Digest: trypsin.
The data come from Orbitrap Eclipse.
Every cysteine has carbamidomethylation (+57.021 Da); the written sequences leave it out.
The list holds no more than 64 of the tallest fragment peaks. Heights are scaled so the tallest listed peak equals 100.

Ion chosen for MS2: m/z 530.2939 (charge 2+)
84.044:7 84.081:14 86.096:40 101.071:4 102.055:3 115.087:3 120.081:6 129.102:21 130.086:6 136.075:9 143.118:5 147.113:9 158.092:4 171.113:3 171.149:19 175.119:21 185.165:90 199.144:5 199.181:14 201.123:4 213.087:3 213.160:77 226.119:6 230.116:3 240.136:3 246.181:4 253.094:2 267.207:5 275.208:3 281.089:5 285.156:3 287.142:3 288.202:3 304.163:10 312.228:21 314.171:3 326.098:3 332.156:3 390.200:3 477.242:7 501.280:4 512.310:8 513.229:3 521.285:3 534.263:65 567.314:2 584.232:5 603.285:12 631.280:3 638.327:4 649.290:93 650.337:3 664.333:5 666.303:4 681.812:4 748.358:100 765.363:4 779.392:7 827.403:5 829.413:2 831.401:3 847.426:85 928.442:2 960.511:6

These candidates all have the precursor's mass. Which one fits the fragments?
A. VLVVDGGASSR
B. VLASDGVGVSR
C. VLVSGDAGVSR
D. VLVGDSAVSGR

The answer is A. Matched b and y ions stand at 9 for A, 4 for B, 6 for C and 6 for D.

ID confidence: 99%
Interpreted peaks: 748.36 (y8); 649.29 (y7); 185.17 (a2); 847.43 (y9); 213.16 (b2); 534.26 (y6); 86.10 (imm L/I); 312.23 (b3); 175.12 (y1); 171.15 (int. VV-CO); 477.24 (y5); 960.51 (y10); 199.14 (int. VV); 158.09 (y1-NH3); 314.17 (int. VVD); 521.29 (precursor-H2O++); 631.28 (y7-H2O); 332.16 (y3-NH3); 230.12 (y5-H2O++); 829.41 (y9-H2O)